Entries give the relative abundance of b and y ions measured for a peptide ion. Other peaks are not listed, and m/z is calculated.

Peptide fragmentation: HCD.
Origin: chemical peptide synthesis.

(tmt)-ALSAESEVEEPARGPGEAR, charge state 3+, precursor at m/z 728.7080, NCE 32
BEGIN PEAKS
175.119, 220 = y1
246.156, 969 = y2
301.207, 160 = b1
371.701, 20 = y7++
414.291, 120 = b2
455.746, 559 = y9++
501.323, 70 = b3
520.268, 549 = y10++
529.273, 40 = y5
572.361, 70 = b4
584.789, 20 = y11++
586.294, 140 = y6
634.323, 350 = y12++
698.844, 10 = y13++
701.403, 210 = b5
742.360, 210 = y14++
788.435, 80 = b6
799.915, 110 = b13++
806.882, 30 = y15++
828.426, 50 = b14++
842.400, 60 = y16++
885.916, 190 = y17++
905.463, 60 = b16++
910.485, 30 = y9
917.478, 330 = b7
942.458, 180 = y18++
969.984, 999 = b17++
1005.503, 190 = b18++
1016.546, 110 = b8
1039.528, 10 = y10
1145.589, 190 = b9
1274.631, 150 = b10
END PEAKS

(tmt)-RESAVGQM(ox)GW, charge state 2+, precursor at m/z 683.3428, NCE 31
BEGIN PEAKS
205.097, 320 = y1
262.119, 410 = y2
386.271, 110 = b1
386.729, 90 = b5++
409.154, 290 = y3
415.240, 100 = b6++
479.269, 999 = b7++
515.314, 90 = b2
552.787, 619 = b8++
581.298, 400 = b9++
594.234, 60 = y5
602.346, 90 = b3
673.383, 220 = b4
693.302, 60 = y6
772.451, 470 = b5
829.473, 390 = b6
957.531, 859 = b7
1104.567, 100 = b8
1161.588, 110 = b9
END PEAKS

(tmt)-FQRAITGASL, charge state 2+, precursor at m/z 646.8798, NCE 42
BEGIN PEAKS
132.102, 524 = y1
219.134, 999 = y2
290.171, 37 = y3
347.193, 24 = y4
377.239, 451 = b1
423.263, 146 = b5++
448.240, 37 = y5
473.787, 158 = b6++
502.298, 634 = b7++
505.297, 353 = b2
537.817, 305 = b8++
581.333, 231 = b9++
632.361, 12 = y7
661.398, 110 = b3
732.435, 73 = b4
788.462, 73 = y8
845.519, 61 = b5
916.521, 97 = y9
946.567, 37 = b6
1003.589, 122 = b7
1074.626, 61 = b8
1161.658, 24 = b9
END PEAKS

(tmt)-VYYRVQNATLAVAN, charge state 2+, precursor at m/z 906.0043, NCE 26
BEGIN PEAKS
329.239, 53 = b1
662.864, 53 = b9++
719.406, 158 = b10++
754.925, 579 = b11++
804.459, 999 = b12++
839.978, 736 = b13++
END PEAKS

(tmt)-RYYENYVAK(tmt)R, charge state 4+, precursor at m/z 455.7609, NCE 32
BEGIN PEAKS
175.119, 639 = y1
193.639, 150 = b1++
266.692, 20 = y2++
275.171, 50 = b2++
302.211, 130 = y3++
351.745, 220 = y4++
386.271, 80 = b1
421.224, 250 = b4++
433.276, 420 = y5++
478.245, 999 = b5++
490.298, 839 = y6++
549.308, 949 = b9+++
554.819, 709 = y7++
559.777, 799 = b6++
609.311, 220 = b7++
636.351, 290 = y8++
644.830, 290 = b8++
717.883, 250 = y9++
823.459, 40 = b9++
841.441, 40 = b4
955.484, 150 = b5
1118.547, 70 = b6
END PEAKS

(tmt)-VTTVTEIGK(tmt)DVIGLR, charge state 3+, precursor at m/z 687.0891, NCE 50
BEGIN PEAKS
173.116, 30 = y3++
175.119, 999 = y1
288.203, 80 = y2
329.239, 609 = b1
345.224, 200 = y3
430.286, 440 = b2
458.309, 170 = y4
531.334, 699 = b3
543.845, 20 = y8++
557.377, 829 = y5
630.402, 310 = b4
672.404, 110 = y6
694.432, 20 = b9++
731.450, 180 = b5
751.945, 100 = b10++
801.479, 20 = b11++
860.493, 190 = b6
973.577, 70 = b7
1030.598, 30 = b8
1086.683, 50 = y8
1199.767, 40 = y9
1328.810, 20 = y10
1429.858, 30 = y11
1528.926, 10 = y12
END PEAKS

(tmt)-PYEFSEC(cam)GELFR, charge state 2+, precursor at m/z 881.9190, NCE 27
BEGIN PEAKS
175.119, 999 = y1
322.187, 190 = y2
435.271, 729 = y3
490.286, 450 = b2
564.314, 50 = y4
619.329, 979 = b3
621.336, 130 = y5
766.397, 450 = b4
781.366, 639 = y6
853.429, 300 = b5
910.409, 150 = y7
982.472, 529 = b6
997.441, 260 = y8
1142.503, 120 = b7
1144.509, 500 = y9
1199.524, 110 = b8
1273.552, 190 = y10
1328.567, 519 = b9
1436.615, 130 = y11
1441.651, 210 = b10
1588.719, 200 = b11
END PEAKS

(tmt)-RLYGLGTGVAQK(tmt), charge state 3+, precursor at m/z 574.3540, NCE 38
BEGIN PEAKS
193.639, 40 = b1++
250.181, 10 = b2++
252.671, 40 = y2++
288.189, 50 = y3++
331.713, 20 = b3++
360.224, 60 = b4++
376.276, 639 = y1
386.271, 60 = b1
416.758, 60 = y6++
445.269, 120 = y7++
495.800, 150 = b7++
499.355, 10 = b2
501.811, 10 = y8++
504.334, 509 = y2
524.311, 659 = b8++
573.845, 430 = b9++
575.371, 999 = y3
609.364, 150 = b10++
662.419, 20 = b3
673.393, 80 = b11++
674.440, 100 = y4
719.440, 50 = b4
731.461, 180 = y5
832.524, 70 = b5
889.546, 110 = b6
990.593, 30 = b7
1047.615, 210 = b8
1146.683, 40 = b9
1217.720, 30 = b10
END PEAKS

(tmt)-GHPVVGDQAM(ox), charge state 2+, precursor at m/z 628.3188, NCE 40
BEGIN PEAKS
166.053, 390 = y1
237.090, 270 = y2
287.192, 140 = b1
360.224, 200 = b5++
365.149, 30 = y3
388.734, 70 = b6++
424.251, 999 = b2
446.248, 260 = b7++
510.277, 60 = b8++
521.303, 130 = b3
620.372, 390 = b4
719.440, 160 = b5
776.462, 50 = b6
891.489, 200 = b7
1019.547, 40 = b8
END PEAKS

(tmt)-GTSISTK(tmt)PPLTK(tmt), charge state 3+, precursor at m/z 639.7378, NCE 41
BEGIN PEAKS
287.192, 70 = b1
344.234, 20 = y4++
376.276, 300 = y1
388.239, 70 = b2
392.760, 120 = y5++
475.271, 240 = b3
477.323, 300 = y2
567.350, 500 = b7++
571.389, 80 = y6++
588.355, 130 = b4
590.407, 130 = y3
615.877, 30 = b8++
621.913, 30 = y7++
665.429, 70 = y8++
675.387, 200 = b5
687.460, 400 = y4
720.945, 70 = b10++
721.971, 20 = y9++
765.487, 30 = y10++
776.435, 90 = b6
784.513, 999 = y5
1133.693, 70 = b7
END PEAKS

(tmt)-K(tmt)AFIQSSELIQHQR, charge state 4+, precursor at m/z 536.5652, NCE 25
BEGIN PEAKS
175.119, 120 = y1
220.622, 60 = y3++
284.651, 50 = y4++
294.218, 10 = b1++
303.178, 100 = y2
329.736, 20 = b2++
341.193, 120 = y5++
397.735, 130 = y6++
403.270, 140 = b3++
440.236, 270 = y3
459.812, 120 = b4++
462.257, 20 = y7++
523.842, 160 = b5++
567.358, 180 = b6++
568.295, 549 = y4
610.874, 130 = b7++
614.361, 70 = b12+++
657.047, 50 = b13+++
675.395, 999 = b8++
681.379, 310 = y5
731.937, 729 = b9++
788.479, 140 = b10++
794.463, 120 = y6
852.508, 70 = b11++
923.506, 40 = y7
1010.538, 20 = y8
END PEAKS

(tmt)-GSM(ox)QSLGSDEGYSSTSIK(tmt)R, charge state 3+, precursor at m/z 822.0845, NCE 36
BEGIN PEAKS
175.119, 320 = y1
266.692, 20 = y2++
287.192, 100 = b1
323.234, 30 = y3++
366.750, 60 = y4++
374.224, 120 = b2
417.274, 60 = y5++
460.790, 80 = y6++
504.306, 100 = y7++
521.259, 70 = b3
532.377, 40 = y2
585.838, 70 = y8++
614.348, 529 = y9++
645.461, 30 = y3
649.318, 100 = b4
678.870, 999 = y10++
732.493, 70 = y4
779.899, 80 = y12++
808.410, 230 = y13++
833.541, 80 = y5
849.434, 120 = b6
864.952, 160 = y14++
906.455, 50 = b7
908.468, 160 = y15++
920.573, 120 = y6
972.497, 110 = y16++
993.487, 40 = b8
1007.605, 230 = y7
1046.015, 20 = y17++
1089.531, 20 = y18++
1108.514, 150 = b9
1145.567, 100 = b18++
1170.668, 70 = y8
1227.689, 140 = y9
1237.557, 50 = b10
1294.578, 60 = b11
1356.732, 90 = y10
1471.759, 30 = y11
1558.791, 30 = y12
1615.812, 100 = y13
1728.897, 20 = y14
1815.929, 20 = y15
END PEAKS

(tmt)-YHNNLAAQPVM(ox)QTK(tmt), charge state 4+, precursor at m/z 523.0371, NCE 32
BEGIN PEAKS
265.650, 30 = b2++
322.671, 30 = b3++
376.276, 150 = y1
376.712, 60 = y4++
379.693, 140 = b4++
436.235, 190 = b5++
471.753, 320 = b6++
474.773, 60 = y6++
477.323, 180 = y2
507.272, 450 = b7++
530.292, 40 = b2
571.301, 999 = b8++
605.382, 240 = y3
619.828, 20 = b9++
669.362, 60 = b10++
752.417, 240 = y4
851.486, 10 = y5
1013.537, 10 = b7
1141.595, 10 = b8
END PEAKS